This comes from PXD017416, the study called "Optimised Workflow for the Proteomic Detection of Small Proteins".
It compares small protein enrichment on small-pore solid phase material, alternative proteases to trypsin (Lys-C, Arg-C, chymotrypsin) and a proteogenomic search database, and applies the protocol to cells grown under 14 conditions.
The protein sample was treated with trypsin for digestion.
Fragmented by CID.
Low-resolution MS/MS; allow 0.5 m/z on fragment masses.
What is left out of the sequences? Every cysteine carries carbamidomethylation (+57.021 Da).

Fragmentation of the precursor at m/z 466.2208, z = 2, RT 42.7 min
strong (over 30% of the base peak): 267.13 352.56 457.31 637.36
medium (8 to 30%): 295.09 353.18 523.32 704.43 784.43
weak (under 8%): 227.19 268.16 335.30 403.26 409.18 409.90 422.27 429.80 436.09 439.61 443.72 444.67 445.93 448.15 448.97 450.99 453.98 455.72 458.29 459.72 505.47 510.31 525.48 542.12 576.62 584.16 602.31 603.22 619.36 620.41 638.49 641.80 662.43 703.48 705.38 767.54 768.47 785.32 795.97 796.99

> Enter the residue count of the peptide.
Length: 8 residues.

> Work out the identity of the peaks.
{"267.13": "a2", "295.09": "b2", "409.18": "b3", "422.27": "y4", "457.31": "precursor-H2O^2", "523.32": "y5", "619.36": "y6-H2O", "637.36": "y6", "638.49": "y6+i", "784.43": "y7"}

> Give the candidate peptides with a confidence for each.
FFNTSGMK - secure, 99%

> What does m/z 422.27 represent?
Assignment for m/z 422.27: y4, i.e. the last 4 residues (SGMK), charge 1+.